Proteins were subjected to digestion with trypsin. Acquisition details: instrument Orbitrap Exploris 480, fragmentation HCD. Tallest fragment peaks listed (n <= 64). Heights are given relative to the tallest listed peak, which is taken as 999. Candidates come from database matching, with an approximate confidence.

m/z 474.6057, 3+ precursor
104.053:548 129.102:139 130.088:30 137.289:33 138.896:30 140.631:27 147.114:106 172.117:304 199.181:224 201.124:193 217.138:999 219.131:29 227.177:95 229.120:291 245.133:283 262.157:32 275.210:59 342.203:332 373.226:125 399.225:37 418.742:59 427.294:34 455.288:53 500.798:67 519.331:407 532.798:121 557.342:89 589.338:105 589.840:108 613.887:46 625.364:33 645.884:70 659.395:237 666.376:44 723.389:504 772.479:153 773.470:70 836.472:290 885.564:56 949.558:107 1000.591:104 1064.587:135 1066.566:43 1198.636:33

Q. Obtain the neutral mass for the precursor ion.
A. From (m/z − 1.00728) × 3 we get 1420.795 Da.

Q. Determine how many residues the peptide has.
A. 12 residues long.

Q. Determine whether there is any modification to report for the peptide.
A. Yes. Present: oxidation on M8.

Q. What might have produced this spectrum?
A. MLLDLLGM(ox)PFKK
ID confidence: 99%

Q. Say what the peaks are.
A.
m/z 217.14: a2
m/z 104.05: Imm-M
m/z 723.39: y6
m/z 519.33: y4
m/z 342.20: internal LLD
m/z 229.12: internal LD
m/z 836.47: y7
m/z 245.13: b2
m/z 659.40: y6-64
m/z 199.18: internal LL-28
m/z 201.12: internal LD-28
m/z 772.48: y7-64
m/z 129.10: y1-18
m/z 1064.59: y9
m/z 373.23: internal PFK
m/z 532.80: y9^2+
m/z 589.84: y10^2+ iso1
m/z 949.56: y8
m/z 147.11: y1
m/z 589.34: y10^2+
m/z 1000.59: y9-64
m/z 227.18: internal LL
m/z 557.34: y10-64^2+
m/z 645.88: y11^2+
m/z 500.80: y9-64^2+
m/z 418.74: y7^2+
m/z 275.21: y2
m/z 885.56: y8-64
m/z 455.29: internal LLDL
m/z 613.89: y11-64^2+
m/z 666.38: y5
m/z 399.23: internal DLLG
m/z 130.09: y1-17

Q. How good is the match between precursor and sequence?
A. The mass error is +9.2 ppm, as the calculated m/z is 474.6013.